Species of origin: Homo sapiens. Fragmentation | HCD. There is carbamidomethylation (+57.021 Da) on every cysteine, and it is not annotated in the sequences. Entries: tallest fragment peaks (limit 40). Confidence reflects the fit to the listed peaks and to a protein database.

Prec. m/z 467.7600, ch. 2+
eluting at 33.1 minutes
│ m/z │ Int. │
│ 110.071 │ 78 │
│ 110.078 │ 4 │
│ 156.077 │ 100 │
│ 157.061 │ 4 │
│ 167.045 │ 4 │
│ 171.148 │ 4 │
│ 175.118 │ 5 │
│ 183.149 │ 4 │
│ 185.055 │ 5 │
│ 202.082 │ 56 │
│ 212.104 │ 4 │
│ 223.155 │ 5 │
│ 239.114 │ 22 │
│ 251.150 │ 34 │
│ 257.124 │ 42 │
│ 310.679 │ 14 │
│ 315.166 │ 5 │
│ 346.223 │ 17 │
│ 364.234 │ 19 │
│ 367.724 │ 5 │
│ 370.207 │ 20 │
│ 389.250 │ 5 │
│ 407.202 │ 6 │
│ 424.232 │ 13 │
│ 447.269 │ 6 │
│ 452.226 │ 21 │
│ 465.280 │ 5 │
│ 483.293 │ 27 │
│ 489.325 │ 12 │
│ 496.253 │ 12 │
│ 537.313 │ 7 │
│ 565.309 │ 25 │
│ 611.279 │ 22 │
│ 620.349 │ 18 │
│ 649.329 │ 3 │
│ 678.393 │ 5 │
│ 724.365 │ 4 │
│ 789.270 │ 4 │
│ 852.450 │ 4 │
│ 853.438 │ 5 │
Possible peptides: {"SNLHLITH": "99%"}
PTMs: none
Theoretical neutral mass: 933.5032 Da
Matched intensity: 80%
Source protein: Zinc finger protein 597 (ZNF597, Q96LX8)
Position in protein: 408-415
Protein's organism: Homo sapiens
Fragment assignments: y1 (156.077) | immonium H (110.071) | b2 (202.082) | y2 (257.124) | int LH (251.150) | y4 (483.293) | b5 (565.309) | y2-H2O (239.114) | b4 (452.226) | y3 (370.207) | int LHL (364.234) | y5 (620.349) | y5(2+) (310.679) | a4 (424.232) | a5 (537.313) | b3 (315.166) | int LH-CO (223.155) | b2-NH3 (185.055) | y4-H2O (465.280) | b6 (678.393)